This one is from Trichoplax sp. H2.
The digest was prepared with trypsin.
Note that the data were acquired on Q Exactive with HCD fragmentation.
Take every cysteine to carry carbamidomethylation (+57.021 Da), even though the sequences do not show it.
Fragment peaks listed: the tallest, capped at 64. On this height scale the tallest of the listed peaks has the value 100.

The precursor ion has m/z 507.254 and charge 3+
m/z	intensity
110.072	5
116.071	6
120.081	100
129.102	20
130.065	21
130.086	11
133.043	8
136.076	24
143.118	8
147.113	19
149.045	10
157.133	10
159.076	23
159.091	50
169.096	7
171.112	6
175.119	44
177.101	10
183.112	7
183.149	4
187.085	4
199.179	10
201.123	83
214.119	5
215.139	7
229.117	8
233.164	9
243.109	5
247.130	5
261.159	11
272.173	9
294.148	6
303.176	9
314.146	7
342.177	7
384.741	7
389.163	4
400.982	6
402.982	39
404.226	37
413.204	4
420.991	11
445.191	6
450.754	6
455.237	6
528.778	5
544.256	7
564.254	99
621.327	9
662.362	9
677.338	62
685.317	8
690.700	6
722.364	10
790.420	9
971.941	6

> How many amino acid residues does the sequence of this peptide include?
Peptide length = 13 residues.

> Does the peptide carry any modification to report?
None.

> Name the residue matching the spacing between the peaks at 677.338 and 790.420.
The gap amounts to 113.082; the matching residue is leucine or isoleucine (L/I) at residue mass 113.084.

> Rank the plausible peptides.
1. VNQAMWLLCTGAR | almost certain

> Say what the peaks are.
- immonium C(cam), 133.04
- immonium W, 159.09
- y1, 175.12
- b2, 214.12
- y3, 303.18
- internal-NQA, 314.15
- b3, 342.18
- internal-AMW, 389.16
- y4, 404.23
- b5, 544.26
- y5, 564.25
- y6, 677.34
- y7, 790.42